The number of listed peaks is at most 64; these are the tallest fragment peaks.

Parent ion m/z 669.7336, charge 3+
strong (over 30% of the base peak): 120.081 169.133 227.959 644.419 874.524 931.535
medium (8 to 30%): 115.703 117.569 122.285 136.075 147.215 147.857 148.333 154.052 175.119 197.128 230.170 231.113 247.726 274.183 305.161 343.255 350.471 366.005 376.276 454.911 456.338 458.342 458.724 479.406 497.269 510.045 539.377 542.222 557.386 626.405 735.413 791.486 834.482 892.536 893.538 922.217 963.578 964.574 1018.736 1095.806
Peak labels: {"120.081": "Imm-F", "169.133": "internal PV-CO", "175.119": "y1", "197.128": "internal PV", "230.170": "intact tag", "305.161": "y2-NH3", "343.255": "b1", "456.338": "b2", "497.269": "internal PVTAQ", "539.377": "b3-H2O", "557.386": "b3", "626.405": "b4-H2O", "644.419": "b4", "735.413": "y6", "791.486": "b5", "834.482": "y7", "874.524": "b6-H2O", "892.536": "b6", "931.535": "y8", "963.578": "b7"}
Possible sequences:
* (tmt)-LLTSFTALPVTAQLFR (almost certain, 99%)
Intensity explained: 61% | Bond coverage: 11 of 15 | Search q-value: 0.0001 | Protein match: Gelsolin (Gel, Q07171) | Protein positions: 559-574 | Taxon: Drosophila melanogaster | Precursor neutral mass: 2006.179 Da

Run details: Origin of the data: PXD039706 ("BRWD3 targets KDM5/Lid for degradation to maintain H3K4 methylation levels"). Biological source: Drosophila melanogaster. The sample: material: embryos; time: 18-24 h after egg laying; extract: anti-HA immunoprecipitation; mixed conditions: BRWD3-HA IP and Oregon-R control IP, 3 replicates each. Digestion protease: trypsin. Fragment spectra were generated by HCD and measured on Orbitrap Fusion.